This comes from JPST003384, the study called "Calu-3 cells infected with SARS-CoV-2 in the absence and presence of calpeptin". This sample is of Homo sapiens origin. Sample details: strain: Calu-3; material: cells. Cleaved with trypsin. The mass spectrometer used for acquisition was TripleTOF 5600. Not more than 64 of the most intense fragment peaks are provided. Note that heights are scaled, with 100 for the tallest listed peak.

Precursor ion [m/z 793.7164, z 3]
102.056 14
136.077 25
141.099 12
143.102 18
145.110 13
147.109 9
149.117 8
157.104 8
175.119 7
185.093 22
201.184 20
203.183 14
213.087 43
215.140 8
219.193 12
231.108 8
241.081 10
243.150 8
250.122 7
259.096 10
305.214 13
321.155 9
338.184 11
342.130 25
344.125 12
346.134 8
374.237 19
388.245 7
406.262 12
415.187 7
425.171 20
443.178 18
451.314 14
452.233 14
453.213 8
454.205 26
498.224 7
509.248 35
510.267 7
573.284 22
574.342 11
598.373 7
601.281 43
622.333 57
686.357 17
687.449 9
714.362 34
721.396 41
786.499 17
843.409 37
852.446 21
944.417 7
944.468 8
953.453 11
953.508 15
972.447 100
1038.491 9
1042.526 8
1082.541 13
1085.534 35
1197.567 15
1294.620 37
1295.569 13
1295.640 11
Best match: [iTRAQ8plex]-C[Methylthio]FIEEIPDETMVIGNYR
Match confidence: almost certain, 99%
Theoretical neutral mass: 2378.1263 Da
Precursor error: +0.4 ppm
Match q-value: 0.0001
Order not shown by the fragments: E9-T10
Fragment annotation: 102.06 [Imm-E]; 136.08 [Imm-Y]; 175.12 [y1]; 185.09 [int(PD-CO)]; 213.09 [int(PD)]; 241.08 [int(EE-H2O)]; 259.10 [int(EE)]; 305.21 [whole tag]; 321.16 [y2-NH3]; 338.18 [y2]; 342.13 [int(PDE)]; 443.18 [int(PDET)]; 452.23 [y3]; 454.21 [b1]; 509.25 [y4]; 573.28 [a2]; 601.28 [b2]; 622.33 [y5]; 686.36 [a3]; 714.36 [b3]; 721.40 [y6]; 843.41 [b4]; 852.45 [y7]; 972.45 [b5]; 1082.54 [y9]; 1085.53 [b6]; 1197.57 [y10]; 1294.62 [y11]